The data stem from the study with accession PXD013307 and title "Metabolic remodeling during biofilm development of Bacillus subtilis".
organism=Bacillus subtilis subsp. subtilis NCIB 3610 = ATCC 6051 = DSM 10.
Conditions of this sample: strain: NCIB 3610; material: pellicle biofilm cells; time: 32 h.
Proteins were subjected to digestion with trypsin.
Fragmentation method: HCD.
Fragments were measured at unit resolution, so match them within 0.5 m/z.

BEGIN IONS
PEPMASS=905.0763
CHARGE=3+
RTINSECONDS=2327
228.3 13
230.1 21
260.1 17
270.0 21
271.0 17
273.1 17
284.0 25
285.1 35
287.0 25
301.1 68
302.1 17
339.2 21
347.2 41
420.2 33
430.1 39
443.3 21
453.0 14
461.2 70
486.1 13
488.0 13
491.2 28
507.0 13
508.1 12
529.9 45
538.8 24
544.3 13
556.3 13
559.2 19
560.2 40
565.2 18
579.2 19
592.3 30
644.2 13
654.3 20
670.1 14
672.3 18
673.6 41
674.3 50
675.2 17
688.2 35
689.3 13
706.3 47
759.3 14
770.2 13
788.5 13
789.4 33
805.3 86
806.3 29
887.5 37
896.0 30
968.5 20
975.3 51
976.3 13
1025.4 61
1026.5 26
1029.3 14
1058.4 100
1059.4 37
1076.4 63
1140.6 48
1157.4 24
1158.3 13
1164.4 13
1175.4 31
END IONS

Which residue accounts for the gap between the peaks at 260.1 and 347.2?
It works out to 87.1, which fits serine (S) (residue mass 87.0).

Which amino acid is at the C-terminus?
Residue: lysine (K).

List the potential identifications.
YHEEETDATVNGINDGYMNVNSLK
Estimated probability: 99%

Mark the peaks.
  260.1 y2
  347.2 y3
  461.2 y4
  560.2 y5
  674.3 y6
  805.3 y7
  968.5 y8
  1025.4 y9
  1140.6 y10
  301.1 b2
  430.1 b3
  559.2 b4
  688.2 b5
  789.4 b6
  975.3 b8
  1076.4 b9
  538.8 b9++
  1175.4 b10
  673.6 b12++
  1058.4 b9-H2O
  1157.4 b10-H2O
  273.1 a2
  675.2 y6 iso1
  689.3 b5 iso1
  806.3 y7 iso1
  976.3 b8 iso1
  1026.5 y9 iso1
  1059.4 b9-H2O iso1
  1158.3 b10-H2O iso1

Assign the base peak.
m/z 1058.4: b9-H2O, the first 9 residues (YHEEETDAT), charge 1+ after loss of water.

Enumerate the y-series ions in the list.
y2, y3, y4, y5, y6, y7, y8, y9 and y10.

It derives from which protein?
Uncharacterized ABC transporter permease YknZ (yknZ, O31712), residues 112 to 135.